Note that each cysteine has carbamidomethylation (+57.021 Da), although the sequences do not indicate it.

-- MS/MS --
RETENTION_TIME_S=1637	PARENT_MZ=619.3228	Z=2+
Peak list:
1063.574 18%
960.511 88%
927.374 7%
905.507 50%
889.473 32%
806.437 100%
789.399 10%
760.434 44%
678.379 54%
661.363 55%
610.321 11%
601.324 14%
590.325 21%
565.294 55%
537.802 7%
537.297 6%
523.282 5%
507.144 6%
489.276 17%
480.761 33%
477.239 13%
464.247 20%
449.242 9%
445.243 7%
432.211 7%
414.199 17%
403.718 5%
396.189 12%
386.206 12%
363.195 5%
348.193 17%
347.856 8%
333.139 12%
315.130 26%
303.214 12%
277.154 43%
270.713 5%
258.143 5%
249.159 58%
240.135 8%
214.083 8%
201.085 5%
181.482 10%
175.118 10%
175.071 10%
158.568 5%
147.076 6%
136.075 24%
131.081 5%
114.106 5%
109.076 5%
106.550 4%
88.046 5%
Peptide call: SSGTVQLTTTSR
Conf.: 0.99
Calculated monoisotopic mass: 1236.6310 Da; Bonds covered: 8 of 11; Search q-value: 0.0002; Neutral mass: 1236.631 Da; Residues whose order the peaks leave open: G3-T4, T10-S11
Matched peaks: 175.12 y1; 363.20 y3; 464.25 y4; 565.29 y5; 678.38 y6; 806.44 y7; 403.72 y7++; 905.51 y8; 1063.57 y10; 175.07 b2; 333.14 b4; 432.21 b5; 523.28 y10-H2O++; 214.08 b3-H2O; 315.13 b4-H2O; 414.20 b5-H2O; 147.08 a2; 610.32 precursor-H2O++; 240.14 int(GTV-H2O); 258.14 int(GTV); 386.21 int(GTVQ)

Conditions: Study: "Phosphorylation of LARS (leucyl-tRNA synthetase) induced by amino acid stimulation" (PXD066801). Sample organism: Homo sapiens. Recorded for this sample: strain: HEK293T; material: cells; genotype: overexpression of FLAG-tagged LARS; extract: anti-FLAG affinity purification, in-gel digest of LARS band. Digestion of the proteins employed trypsin. Data acquired on Orbitrap Eclipse.